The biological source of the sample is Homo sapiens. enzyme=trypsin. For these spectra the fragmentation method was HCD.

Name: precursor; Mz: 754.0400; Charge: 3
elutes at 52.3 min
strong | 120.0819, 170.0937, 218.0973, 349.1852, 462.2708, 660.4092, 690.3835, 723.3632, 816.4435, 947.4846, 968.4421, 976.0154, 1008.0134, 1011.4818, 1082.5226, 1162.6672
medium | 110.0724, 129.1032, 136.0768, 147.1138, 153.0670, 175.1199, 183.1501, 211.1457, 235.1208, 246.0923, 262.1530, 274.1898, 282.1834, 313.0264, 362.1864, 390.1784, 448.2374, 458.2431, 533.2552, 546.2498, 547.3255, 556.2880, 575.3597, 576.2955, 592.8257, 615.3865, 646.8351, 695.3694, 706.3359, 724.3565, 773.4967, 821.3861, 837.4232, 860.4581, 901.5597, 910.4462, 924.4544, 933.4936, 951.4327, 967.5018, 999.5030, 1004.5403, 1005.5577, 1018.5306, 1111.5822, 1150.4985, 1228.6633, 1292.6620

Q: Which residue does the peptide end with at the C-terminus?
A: Arginine, R.

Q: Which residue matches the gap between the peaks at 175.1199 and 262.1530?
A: Difference 87.0331, in line with serine (S) (residue mass 87.0320).

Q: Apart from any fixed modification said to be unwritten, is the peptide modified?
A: Yes, namely oxidation on M14.

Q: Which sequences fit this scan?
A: NMPVNHQFPLASSM(ox)DLLSSR (confidence 99%)

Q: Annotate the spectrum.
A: imm H = 110.0724, imm F = 120.0819, y1 = 175.1199, int PL-CO = 183.1501, int PL = 211.1457, a2 = 218.0973, b2 = 246.0923, y2 = 262.1530, int PLA = 282.1834, y3 = 349.1852, int PVNH = 448.2374, y4 = 462.2708, b9²⁺ = 533.2552, y5 = 575.3597, int PVNHQ = 576.2955, y12²⁺ = 646.8351, y6 = 690.3835, int PVNHQF = 723.3632, b7 = 821.3861, y7 = 837.4232, y8-CH4SO = 860.4581, y8 = 924.4544, y9-CH4SO = 947.4846, b8 = 968.4421, y18-CH4SO²⁺ = 976.0154, y18-NH3²⁺ = 999.5030, y18²⁺ = 1008.0134, y9 = 1011.4818, y10-CH4SO = 1018.5306, y10 = 1082.5226, y12-CH4SO = 1228.6633, y12 = 1292.6620

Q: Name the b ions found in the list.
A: b2, b7, b8 and b9.

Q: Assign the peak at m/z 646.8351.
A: m/z 646.8351 represents y12²⁺, namely the last 12 residues (PLASSMDLLSSR), charge 2+.